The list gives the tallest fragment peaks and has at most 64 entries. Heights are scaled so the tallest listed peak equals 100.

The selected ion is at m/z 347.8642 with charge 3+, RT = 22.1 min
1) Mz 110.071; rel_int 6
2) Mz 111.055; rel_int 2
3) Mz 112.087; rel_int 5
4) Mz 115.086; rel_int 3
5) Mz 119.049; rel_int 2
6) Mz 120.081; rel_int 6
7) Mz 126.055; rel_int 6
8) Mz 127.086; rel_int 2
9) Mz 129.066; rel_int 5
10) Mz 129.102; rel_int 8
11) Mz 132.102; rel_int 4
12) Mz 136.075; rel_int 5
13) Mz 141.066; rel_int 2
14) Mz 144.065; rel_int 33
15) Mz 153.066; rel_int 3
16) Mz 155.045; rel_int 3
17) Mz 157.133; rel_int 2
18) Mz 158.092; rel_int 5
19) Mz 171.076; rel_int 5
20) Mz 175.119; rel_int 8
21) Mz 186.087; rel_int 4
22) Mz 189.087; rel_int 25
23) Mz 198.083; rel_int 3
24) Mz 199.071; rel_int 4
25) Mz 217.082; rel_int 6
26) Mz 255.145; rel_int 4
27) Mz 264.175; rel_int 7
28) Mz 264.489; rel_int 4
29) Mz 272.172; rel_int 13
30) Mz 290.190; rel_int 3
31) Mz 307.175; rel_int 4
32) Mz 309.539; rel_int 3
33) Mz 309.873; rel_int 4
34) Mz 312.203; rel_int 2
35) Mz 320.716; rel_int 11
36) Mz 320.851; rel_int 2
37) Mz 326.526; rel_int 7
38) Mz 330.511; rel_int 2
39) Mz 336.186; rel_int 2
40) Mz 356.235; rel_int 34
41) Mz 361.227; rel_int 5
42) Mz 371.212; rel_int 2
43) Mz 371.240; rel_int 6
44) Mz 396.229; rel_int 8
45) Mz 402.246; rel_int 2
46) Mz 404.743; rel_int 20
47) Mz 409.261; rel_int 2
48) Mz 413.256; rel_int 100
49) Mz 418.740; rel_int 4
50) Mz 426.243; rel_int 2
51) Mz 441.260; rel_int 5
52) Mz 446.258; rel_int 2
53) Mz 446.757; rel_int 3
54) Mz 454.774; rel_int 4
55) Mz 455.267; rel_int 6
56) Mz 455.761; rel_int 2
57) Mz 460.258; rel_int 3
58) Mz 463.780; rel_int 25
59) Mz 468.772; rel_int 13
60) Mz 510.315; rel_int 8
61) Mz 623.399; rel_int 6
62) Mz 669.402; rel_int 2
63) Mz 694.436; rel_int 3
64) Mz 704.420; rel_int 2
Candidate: DTNALRVPR (confident)
Modifications: none
Calculated monoisotopic mass: 1040.5727 Da
Mass error: -1.8 ppm
Cleavages seen: 8 of 8
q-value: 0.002
From protein: Actin-like protein 6A (ACTL6A, O96019)
Position in protein: 71-79
Measured neutral mass: 1040.571 Da
Order not shown by the fragments: none
Peak labels:
112.087,imm. R-NH3
158.092,y1-NH3
175.119,y1
186.087,internal-NA
189.087,a2
199.071,b2-H2O
217.082,b2
255.145,y2-NH3
264.175,y4++
272.172,y2
312.203,y5-NH3++
320.716,y5++
356.235,y6++
371.240,y3
404.743,y7-NH3++
413.256,y7++
454.774,y8-H2O++
455.267,y8-NH3++
463.780,y8++
510.315,y4-NH3
623.399,y5-NH3
694.436,y6-NH3

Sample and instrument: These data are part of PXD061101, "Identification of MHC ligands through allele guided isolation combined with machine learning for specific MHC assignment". The sample was obtained from Homo sapiens. Recorded for this sample: strain: LP-1; material: cell line MHC class I immunopeptides; extract: 35% acetonitrile C18 elution. No digest: the peptides were measured without adding a protease. Instrument: Q Exactive, HCD.